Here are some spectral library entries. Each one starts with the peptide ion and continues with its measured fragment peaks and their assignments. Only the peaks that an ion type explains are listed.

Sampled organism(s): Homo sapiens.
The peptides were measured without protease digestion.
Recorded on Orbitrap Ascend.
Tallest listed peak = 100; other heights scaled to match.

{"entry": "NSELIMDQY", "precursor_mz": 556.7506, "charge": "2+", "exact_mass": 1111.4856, "ms2": {"136.0757": [100, "imm. Y"], "174.0879": [9, "a(2)"], "182.0812": [47, "y(1)"], "184.0727": [4, "b(2)-H2O"], "185.0560": [12, "b(2)-NH3"], "202.0823": [34, "b(2)"], "292.1296": [11, "y(2)-H2O"], "293.1134": [29, "y(2)-NH3"], "310.1396": [7, "y(2)"], "313.1156": [5, "b(3)-H2O"], "314.0984": [4, "b(3)-NH3"], "330.1665": [12, "internal-SEL"], "331.1246": [31, "b(3)"], "375.1340": [10, "internal-MDQ"], "408.1398": [23, "y(3)-NH3"], "425.1680": [5, "y(3)"], "426.1986": [9, "b(4)-H2O"], "427.1842": [9, "b(4)-NH3"], "443.2526": [4, "internal-SELI"], "444.2090": [54, "b(4)"], "539.1823": [6, "y(4)-NH3"], "539.2812": [10, "b(5)-H2O"], "688.3352": [4, "b(6)"], "803.3560": [5, "b(7)"], "998.4415": [21, "y(8)"]}}
P(correct): 99%

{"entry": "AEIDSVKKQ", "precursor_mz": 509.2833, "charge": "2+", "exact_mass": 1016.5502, "ms2": {"130.0503": [13, "y(1)-NH3"], "147.0763": [12, "y(1)"], "173.0917": [52, "a(2)"], "201.0867": [64, "b(2)"], "258.1453": [21, "y(2)-NH3"], "275.1714": [28, "y(2)"], "403.2657": [30, "y(3)"], "409.2434": [60, "y(7)(2+)"], "427.2377": [20, "b(8)-H2O(2+)"], "473.7639": [16, "y(8)(2+)"], "502.3373": [20, "y(4)"], "589.3697": [34, "y(5)"], "704.3968": [100, "y(6)"], "817.4795": [93, "y(7)"]}}
P(correct): 99%